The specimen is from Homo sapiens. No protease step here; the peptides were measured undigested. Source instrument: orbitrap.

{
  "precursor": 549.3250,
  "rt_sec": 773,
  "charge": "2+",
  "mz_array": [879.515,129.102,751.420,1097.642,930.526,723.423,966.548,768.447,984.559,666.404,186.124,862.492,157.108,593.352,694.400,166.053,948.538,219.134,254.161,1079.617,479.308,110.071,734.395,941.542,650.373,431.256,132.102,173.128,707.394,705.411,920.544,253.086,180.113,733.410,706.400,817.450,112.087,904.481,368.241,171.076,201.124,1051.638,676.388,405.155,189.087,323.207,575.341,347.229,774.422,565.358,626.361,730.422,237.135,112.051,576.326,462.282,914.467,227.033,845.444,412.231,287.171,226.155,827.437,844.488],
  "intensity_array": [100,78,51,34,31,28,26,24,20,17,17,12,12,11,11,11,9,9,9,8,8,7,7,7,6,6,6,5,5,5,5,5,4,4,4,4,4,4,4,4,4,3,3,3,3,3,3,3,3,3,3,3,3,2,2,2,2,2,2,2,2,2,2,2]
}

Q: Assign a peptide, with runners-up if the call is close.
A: RPPKNTGKSL (high)

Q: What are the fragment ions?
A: imm(R-NH3) 112.09, y1 132.10, int(GK) 186.12, y2-H2O 201.12, y2 219.13, int(PK) 226.16, b2-NH3 237.14, b2 254.16, int(TGK) 287.17, int(PPK) 323.21, y3 347.23, b8-H2O 2+ 431.26, b4-NH3 462.28, b4 479.31, a5 565.36, b5-H2O 575.34, b5-NH3 576.33, b5 593.35, int(PKNTGK) 626.36, a6 666.40, b6-H2O 676.39, b6 694.40, a7 723.42, b7-H2O 733.41, b7-NH3 734.40, b7 751.42, y8 844.49, b8-NH3 862.49, b8 879.52, y9 941.54, b9-H2O 948.54, b9 966.55, prec 1097.64